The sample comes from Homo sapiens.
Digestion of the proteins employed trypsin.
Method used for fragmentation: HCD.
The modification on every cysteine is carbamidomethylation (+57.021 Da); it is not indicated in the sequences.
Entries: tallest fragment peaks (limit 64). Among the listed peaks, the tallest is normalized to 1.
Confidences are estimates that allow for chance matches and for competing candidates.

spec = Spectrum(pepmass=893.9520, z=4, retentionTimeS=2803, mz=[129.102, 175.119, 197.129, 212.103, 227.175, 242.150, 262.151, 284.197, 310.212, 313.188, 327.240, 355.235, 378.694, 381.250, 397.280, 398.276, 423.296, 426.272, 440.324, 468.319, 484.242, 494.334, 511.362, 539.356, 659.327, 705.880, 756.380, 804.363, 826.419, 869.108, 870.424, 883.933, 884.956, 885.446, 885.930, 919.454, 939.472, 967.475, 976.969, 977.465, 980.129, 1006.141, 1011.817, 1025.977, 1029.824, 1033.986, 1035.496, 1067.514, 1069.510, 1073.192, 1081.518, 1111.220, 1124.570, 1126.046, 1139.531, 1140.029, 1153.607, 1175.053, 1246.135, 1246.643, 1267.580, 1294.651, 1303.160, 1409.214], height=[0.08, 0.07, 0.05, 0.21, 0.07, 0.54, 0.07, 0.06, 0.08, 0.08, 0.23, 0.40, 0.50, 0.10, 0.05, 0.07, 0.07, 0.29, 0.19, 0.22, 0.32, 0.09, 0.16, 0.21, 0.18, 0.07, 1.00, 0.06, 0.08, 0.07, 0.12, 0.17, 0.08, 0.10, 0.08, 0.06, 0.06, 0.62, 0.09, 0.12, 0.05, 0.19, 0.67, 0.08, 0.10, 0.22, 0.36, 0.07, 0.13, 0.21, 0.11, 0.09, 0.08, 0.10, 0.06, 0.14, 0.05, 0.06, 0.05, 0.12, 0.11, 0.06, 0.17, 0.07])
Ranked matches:
1) AGLLLAPGHQGPQRPVKDEPQDGENPNPPNWSR picked at isotope +1 90%
Elemental formula: C155H239N49O49 | Calculated monoisotopic mass: 3570.7716 Da | Intensity explained: 70% | From protein: Nitric oxide-associated protein 1 (NOA1, Q8NC60) | Residues: 275-307 | Observed mass: 3571.779 Da (M+1 peak) | Residues whose order the peaks leave open: A1-L3, P7-E19, P20-D22, G23-E24, P29-W31
Assigned peaks: 175.119 is y1 | 197.129 is int. PV | 212.103 is int. NP | 227.175 is int. LL | 242.150 is b3 | 262.151 is y2 | 284.197 is int. GLL | 327.240 is a4 | 355.235 is b4 | 378.694 is y6^2 | 397.280 is int. GLLL | 440.324 is a5 | 468.319 is b5 | 484.242 is y8^2 | 511.362 is a6 | 539.356 is b6 | 659.327 is y5 | 756.380 is y6 | 804.363 is y14^2 | 869.108 is b25^3 | 870.424 is y7 | 939.472 is b27^3 | 967.475 is y8 | 1011.817 is y27^3 | 1035.496 is y28^3 | 1073.192 is y29^3 | 1081.518 is y9 | 1246.135 is b24^2 | 1246.643 is b24^2 13C | 1267.580 is y11 | 1294.651 is b25-17^2 | 1303.160 is b25^2